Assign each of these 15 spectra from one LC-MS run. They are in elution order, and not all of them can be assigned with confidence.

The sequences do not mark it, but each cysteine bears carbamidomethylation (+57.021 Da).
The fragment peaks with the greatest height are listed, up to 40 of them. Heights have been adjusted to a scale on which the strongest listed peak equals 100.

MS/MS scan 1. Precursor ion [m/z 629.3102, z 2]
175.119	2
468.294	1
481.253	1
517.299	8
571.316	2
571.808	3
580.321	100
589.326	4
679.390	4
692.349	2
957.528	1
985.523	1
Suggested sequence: GS(ph)PTRPNPPVR [probable, 90%]
Labelled peaks: 175.119 y1; 468.294 y4; 481.253 b5-H3PO4; 517.299 y9^2+; 580.321 prec-H3PO4^2+; 679.390 y6; 692.349 b7-H3PO4; 985.523 b10-H3PO4

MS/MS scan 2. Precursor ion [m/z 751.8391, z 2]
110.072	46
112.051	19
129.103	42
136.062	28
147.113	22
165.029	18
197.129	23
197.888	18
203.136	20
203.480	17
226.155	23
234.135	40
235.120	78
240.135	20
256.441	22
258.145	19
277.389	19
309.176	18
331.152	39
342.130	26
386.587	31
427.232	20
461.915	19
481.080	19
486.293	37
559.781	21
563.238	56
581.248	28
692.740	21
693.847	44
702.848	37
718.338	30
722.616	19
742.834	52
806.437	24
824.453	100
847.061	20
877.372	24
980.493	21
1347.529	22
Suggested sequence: HPNYS(ph)PPGSPIEK [probable, 90%]
Labelled peaks: 110.072 imm. H; 129.103 y1-H2O; 147.113 y1; 235.120 b2; 258.145 y2-H2O; 331.152 b3-H2O; 486.293 y4; 581.248 b5-H3PO4; 702.848 prec-H3PO4^2+; 742.834 prec-H2O^2+; 806.437 y8-H2O; 824.453 y8

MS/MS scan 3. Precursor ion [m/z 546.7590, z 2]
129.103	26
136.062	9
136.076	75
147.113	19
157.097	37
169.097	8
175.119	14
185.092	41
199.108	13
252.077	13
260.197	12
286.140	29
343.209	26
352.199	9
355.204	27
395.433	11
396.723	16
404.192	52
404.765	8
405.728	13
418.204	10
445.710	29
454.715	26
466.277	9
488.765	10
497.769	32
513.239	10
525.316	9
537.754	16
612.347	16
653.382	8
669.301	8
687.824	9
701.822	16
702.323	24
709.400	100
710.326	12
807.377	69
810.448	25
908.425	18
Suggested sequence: SPTPSLS(ph)PAR [probable, 95%]
Labelled peaks: 157.097 a2; 169.097 internal PA; 175.119 y1; 185.092 b2; 199.108 internal PT; 286.140 b3; 343.209 y3; 355.204 y7-H3PO4^2+; 404.192 y7^2+; 405.728 y8-H3PO4^2+; 445.710 y8-H2O^2+; 454.715 y8^2+; 497.769 prec-H3PO4^2+; 525.316 y5-H3PO4; 537.754 prec-H2O^2+; 612.347 y6-H3PO4; 709.400 y7-H3PO4; 710.326 y6; 807.377 y7; 810.448 y8-H3PO4; 908.425 y8

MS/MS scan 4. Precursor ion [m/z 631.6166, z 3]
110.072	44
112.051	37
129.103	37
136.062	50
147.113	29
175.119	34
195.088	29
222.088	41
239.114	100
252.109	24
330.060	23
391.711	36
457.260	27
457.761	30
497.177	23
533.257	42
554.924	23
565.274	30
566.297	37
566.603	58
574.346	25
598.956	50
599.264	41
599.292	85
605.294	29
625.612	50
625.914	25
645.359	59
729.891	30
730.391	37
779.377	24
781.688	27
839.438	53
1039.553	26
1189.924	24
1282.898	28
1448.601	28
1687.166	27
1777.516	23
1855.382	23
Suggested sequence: THS(ph)S(ph)PALSLGHGPVTGSK [probable, 85%]
Labelled peaks: 110.072 imm. H; 129.103 y1-H2O; 147.113 y1; 239.114 b2; 252.109 internal GHG; 391.711 y8^2+; 598.956 prec-H3PO4^3+; 599.292 prec-H3PO4^3+ M+1; 625.612 prec-H2O^3+; 645.359 y7; 839.438 y9; 1039.553 y11

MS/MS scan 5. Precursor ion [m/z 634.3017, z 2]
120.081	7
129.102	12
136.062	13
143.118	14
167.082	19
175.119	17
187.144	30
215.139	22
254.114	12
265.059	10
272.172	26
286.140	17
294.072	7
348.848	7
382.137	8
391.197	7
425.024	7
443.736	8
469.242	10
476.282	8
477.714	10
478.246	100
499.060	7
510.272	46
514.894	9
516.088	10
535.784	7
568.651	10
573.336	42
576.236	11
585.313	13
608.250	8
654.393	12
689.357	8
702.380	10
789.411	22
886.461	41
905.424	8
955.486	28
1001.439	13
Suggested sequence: TLS(ph)PSEPTVTR [confident, 99%]
Labelled peaks: 175.119 y1; 187.144 a2; 215.139 b2; 265.059 internal S(ph)P; 382.137 b3; 443.736 y8^2+; 476.282 y4; 478.246 y9-H3PO4^2+; 573.336 y5; 585.313 prec-H3PO4^2+; 702.380 y6; 789.411 y7; 886.461 y8; 955.486 y9-H3PO4

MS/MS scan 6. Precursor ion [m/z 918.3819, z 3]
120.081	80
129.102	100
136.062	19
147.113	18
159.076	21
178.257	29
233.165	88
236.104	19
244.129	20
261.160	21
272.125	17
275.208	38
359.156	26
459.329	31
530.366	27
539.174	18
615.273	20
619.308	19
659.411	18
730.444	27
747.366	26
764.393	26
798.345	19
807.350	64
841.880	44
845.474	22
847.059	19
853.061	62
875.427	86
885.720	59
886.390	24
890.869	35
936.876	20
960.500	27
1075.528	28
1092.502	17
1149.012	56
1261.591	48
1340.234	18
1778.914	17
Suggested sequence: FIDKDQQPS(ph)GS(ph)EGEDDDAEAALKK [confident, 99%]
Labelled peaks: 120.081 imm. F; 129.102 y1-H2O; 147.113 y1; 233.165 a2; 244.129 b4-NH3^2+; 261.160 b2; 272.125 internal AEA; 275.208 y2; 359.156 internal DKD; 459.329 y4; 530.366 y5; 619.308 b5; 659.411 y6; 730.444 y7; 747.366 b6; 845.474 y8; 875.427 b7; 885.720 prec-H3PO4^3+; 890.869 y17-H3PO4^2+; 960.500 y9; 1075.528 y10; 1261.591 y12

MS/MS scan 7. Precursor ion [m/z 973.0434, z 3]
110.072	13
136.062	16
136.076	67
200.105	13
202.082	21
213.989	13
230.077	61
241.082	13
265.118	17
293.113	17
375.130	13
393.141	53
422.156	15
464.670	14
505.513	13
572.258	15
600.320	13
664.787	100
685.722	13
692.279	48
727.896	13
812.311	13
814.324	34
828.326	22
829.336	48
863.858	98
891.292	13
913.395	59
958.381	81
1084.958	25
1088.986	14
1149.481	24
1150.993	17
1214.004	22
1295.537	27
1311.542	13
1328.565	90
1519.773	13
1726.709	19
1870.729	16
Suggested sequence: NDYEEDDLVVS(ph)DDPSSVEHCENNR [probable, 90%]
Labelled peaks: 110.072 imm. H; 136.076 imm. Y; 202.082 a2; 230.077 b2; 265.118 internal YE-CO; 293.113 internal YE; 375.130 b3-H2O; 393.141 b3; 422.156 internal YEE; 664.787 y11^2+; 692.279 y5; 812.311 y6-NH3; 814.324 y14-H3PO4^2+; 829.336 y6; 863.858 y15-H3PO4^2+; 913.395 y16-H3PO4^2+; 958.381 y7; 1084.958 y19-H3PO4^2+; 1149.481 y20-H3PO4^2+; 1214.004 y21-H3PO4^2+; 1295.537 y22-H3PO4^2+; 1311.542 y11-NH3; 1328.565 y11; 1726.709 y15-H3PO4

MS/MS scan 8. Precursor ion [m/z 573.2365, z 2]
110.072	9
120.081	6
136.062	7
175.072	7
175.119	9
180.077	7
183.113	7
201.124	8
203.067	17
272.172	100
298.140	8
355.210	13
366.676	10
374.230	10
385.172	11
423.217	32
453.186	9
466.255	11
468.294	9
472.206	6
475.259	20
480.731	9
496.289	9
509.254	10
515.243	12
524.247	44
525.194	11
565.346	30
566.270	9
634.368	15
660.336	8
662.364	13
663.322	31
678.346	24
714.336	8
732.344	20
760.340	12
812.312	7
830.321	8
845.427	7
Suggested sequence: SDIS(ph)PLT(ph)PR [confident, 99%]
Labelled peaks: 175.072 a2; 175.119 y1; 203.067 b2; 272.172 y2; 298.140 b3-H2O; 355.210 y3-H3PO4; 366.676 y6-H3PO4^2+; 385.172 b4-H3PO4; 423.217 y7-H3PO4^2+; 453.186 y3; 468.294 y4-H3PO4; 472.206 y7^2+; 480.731 y8-H3PO4^2+; 524.247 prec-H3PO4^2+; 565.346 y5-H3PO4; 566.270 y4; 663.322 y5; 732.344 y6-H3PO4; 812.312 y6-H2O; 830.321 y6; 845.427 y7-H3PO4

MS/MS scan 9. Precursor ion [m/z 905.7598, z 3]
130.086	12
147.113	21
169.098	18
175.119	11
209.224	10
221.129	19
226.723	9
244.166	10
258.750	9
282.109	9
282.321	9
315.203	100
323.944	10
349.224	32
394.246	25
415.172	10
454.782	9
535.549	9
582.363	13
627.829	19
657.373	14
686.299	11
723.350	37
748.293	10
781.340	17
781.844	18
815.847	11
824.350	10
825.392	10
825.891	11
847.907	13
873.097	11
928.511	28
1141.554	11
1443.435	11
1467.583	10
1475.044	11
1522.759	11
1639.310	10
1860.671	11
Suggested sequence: KPPAPPS(ph)PVQSQS(ph)PSTNWSPAVPAK [possible, 50%] or KPPAPPS(ph)PVQS(ph)QSPSTNWSPAVPAK [unlikely, 10%] or KPPAPPS(ph)PVQSQSPSTNWS(ph)PAVPAK [unlikely, 10%] or KPPAPPSPVQSQS(ph)PSTNWS(ph)PAVPAK [unlikely, 5%]
Localization is not certain.
Labelled peaks (top candidate): 130.086 y1-NH3; 147.113 y1; 315.203 y3; 394.246 b4; 582.363 y6; 627.829 y12^2+; 657.373 b7-H3PO4; 873.097 prec-H3PO4^3+

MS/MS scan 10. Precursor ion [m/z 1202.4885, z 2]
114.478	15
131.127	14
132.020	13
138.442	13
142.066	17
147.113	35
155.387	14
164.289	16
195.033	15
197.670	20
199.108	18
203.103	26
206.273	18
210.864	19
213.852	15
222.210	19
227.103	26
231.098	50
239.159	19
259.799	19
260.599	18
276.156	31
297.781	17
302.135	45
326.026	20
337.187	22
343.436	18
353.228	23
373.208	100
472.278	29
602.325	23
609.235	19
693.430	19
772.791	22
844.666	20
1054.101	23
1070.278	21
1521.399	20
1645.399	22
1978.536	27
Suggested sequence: TEALEDS(ph)EDEDQDFVEVPEK [probable, 90%]
Labelled peaks: 147.113 y1; 203.103 a2; 231.098 b2; 276.156 y2; 302.135 b3; 373.208 y3; 472.278 y4

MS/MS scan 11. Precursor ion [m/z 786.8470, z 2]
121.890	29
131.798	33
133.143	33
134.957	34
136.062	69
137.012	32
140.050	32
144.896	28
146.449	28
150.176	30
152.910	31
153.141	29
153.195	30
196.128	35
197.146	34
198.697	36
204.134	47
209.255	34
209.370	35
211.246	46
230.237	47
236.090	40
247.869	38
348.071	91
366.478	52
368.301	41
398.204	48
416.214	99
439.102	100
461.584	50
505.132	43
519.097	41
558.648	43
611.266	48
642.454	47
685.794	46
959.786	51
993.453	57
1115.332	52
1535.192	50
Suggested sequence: S(ph)LEGIFDDTVPDGK [possible, 60%]
Labelled peaks: 204.134 y2; 398.204 y4-H2O; 416.214 y4; 993.453 y9

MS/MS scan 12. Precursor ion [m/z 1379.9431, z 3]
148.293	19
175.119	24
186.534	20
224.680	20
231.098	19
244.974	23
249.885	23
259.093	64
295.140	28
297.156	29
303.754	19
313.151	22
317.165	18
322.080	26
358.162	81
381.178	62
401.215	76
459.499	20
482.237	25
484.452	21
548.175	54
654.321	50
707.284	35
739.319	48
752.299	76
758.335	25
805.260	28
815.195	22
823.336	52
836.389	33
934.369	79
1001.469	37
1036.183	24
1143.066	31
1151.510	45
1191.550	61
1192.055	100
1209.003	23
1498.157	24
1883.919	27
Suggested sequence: EEVIPGS(ph)PEPCPGQQAPGPEPSQPAQELTVQAPSS(ph)PER [possible, 50%] or EEVIPGS(ph)PEPCPGQQAPGPEPSQPAQELTVQAPS(ph)SPER [unlikely, 10%]
Localization is not certain.
Labelled peaks (top candidate): 175.119 y1; 231.098 a2; 259.093 b2; 295.140 internal PSQ-H2O; 297.156 internal QAP; 313.151 internal PSQ; 322.080 internal PGS(ph); 358.162 b3; 381.178 internal PGPE; 401.215 y3; 482.237 internal PGQQA; 548.175 internal PGS(ph)PE; 654.321 y6-H3PO4; 752.299 y6; 823.336 y7; 836.389 y15-H2O^2+; 934.369 y8-NH3; 1001.469 y18^2+; 1151.510 y10; 1191.550 y22^2+; 1192.055 y22^2+ M+1

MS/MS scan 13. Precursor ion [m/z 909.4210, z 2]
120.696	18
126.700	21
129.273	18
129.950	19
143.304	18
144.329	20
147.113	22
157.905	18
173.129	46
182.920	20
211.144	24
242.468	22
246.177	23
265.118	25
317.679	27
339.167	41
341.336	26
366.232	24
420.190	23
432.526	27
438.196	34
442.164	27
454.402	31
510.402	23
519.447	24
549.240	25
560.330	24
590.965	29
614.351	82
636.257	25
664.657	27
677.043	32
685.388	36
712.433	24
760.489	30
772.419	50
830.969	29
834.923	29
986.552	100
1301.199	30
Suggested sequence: S(ph)LSS(ph)PTVTLSAPLEGAK [possible, 60%] or SLS(ph)S(ph)PTVTLSAPLEGAK [unlikely, 15%] or S(ph)LS(ph)SPTVTLSAPLEGAK [unlikely, 10%]
Localization is not certain.
Labelled peaks (top candidate): 147.113 y1; 614.351 y6; 685.388 y7; 772.419 y8; 986.552 y10

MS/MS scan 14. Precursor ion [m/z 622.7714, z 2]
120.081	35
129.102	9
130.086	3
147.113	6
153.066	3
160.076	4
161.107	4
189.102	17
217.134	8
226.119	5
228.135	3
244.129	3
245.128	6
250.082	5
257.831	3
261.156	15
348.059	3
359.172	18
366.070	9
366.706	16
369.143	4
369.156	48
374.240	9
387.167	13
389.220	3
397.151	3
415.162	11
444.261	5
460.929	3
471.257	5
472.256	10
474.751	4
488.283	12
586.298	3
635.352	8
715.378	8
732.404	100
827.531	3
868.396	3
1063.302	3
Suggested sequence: (pyro)-QSS(ph)FPFNLNK [likely, 80%] or (pyro)-QS(ph)SFPFNLNK [unlikely, 20%]
Localization is not certain.
Labelled peaks (top candidate): 120.081 imm. F; 129.102 y1-H2O; 130.086 y1-NH3; 147.113 y1; 217.134 internal FP-CO; 228.135 internal NL; 244.129 y2-NH3; 245.128 internal FP; 261.156 y2; 348.059 b3-H2O; 359.172 internal PFN; 366.070 b3; 366.706 y6^2+; 374.240 y3; 415.162 b4-H3PO4; 471.257 y4-NH3; 472.256 internal PFNL; 474.751 y8-H3PO4^2+; 488.283 y4; 586.298 internal PFNLN; 635.352 y5; 715.378 y6-NH3; 732.404 y6

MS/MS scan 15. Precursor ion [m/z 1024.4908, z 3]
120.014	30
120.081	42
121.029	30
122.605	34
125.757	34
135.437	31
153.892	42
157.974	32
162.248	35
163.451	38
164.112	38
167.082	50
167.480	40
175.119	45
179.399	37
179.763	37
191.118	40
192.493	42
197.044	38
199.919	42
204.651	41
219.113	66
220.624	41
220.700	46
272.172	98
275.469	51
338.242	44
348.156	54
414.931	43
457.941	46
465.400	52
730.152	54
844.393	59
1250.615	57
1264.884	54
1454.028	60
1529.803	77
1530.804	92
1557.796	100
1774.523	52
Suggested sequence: FAELPEFRPEEVLPS(ph)PTLQS(ph)LATSPR [unlikely, 25%] or FAELPEFRPEEVLPS(ph)PTLQSLATS(ph)PR [unlikely, 15%] or FAELPEFRPEEVLPSPTLQS(ph)LATS(ph)PR [unlikely, 10%]
Localization is not certain.
Labelled peaks (top candidate): 120.081 imm. F; 175.119 y1; 191.118 a2; 219.113 b2; 272.172 y2; 348.156 b3; 1250.615 y11; 1529.803 a13; 1530.804 a13 M+1; 1557.796 b13

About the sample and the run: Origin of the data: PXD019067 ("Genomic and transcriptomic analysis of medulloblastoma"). Sample: Mus musculus. The study asks how loss of the nuclear-envelope phosphatase CTDNEP1 drives MYC-amplified medulloblastoma. Label-free phosphoproteomics compared primary cerebellar neural progenitor cells from Ctdnep1 conditional knockout mice with control mice to find candidate CTDNEP1 substrates. Sample conditions: material: cerebellar neural progenitor cells (primary culture); extract: phosphopeptides. The proteins were cleaved with trypsin. Spectra from LTQ Orbitrap Elite.